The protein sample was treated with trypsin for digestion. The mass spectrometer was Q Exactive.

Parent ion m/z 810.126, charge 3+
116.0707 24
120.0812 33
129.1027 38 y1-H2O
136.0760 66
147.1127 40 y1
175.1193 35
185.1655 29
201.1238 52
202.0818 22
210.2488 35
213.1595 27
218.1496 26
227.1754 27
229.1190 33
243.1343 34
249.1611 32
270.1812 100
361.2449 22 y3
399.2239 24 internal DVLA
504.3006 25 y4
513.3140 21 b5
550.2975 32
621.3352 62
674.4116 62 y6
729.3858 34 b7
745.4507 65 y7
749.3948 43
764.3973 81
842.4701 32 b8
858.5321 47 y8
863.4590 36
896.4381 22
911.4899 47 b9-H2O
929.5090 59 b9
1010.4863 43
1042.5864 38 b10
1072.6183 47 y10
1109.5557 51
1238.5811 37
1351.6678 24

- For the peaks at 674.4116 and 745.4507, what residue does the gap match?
  The two peaks differ by 71.0391; this matches alanine (A), residue mass 71.0371.

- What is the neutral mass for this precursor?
  From (m/z − 1.00728) × 3 we get 2427.356 Da.

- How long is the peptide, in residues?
  Residue count: 23.

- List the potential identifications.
  RVSGITDLSLNSIDVLAGIE(+14.02)TLK
ID confidence: 90%
Competing matches: nothing close

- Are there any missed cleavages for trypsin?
  The chain stayed uncut after R1, which makes 1.

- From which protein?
  Adenylosuccinate synthetase (purA, P29726), residues 319 to 341.

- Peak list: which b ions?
  b5, b7, b8, b9 and b10.

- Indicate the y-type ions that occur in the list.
  y1, y3, y4, y6, y7, y8 and y10.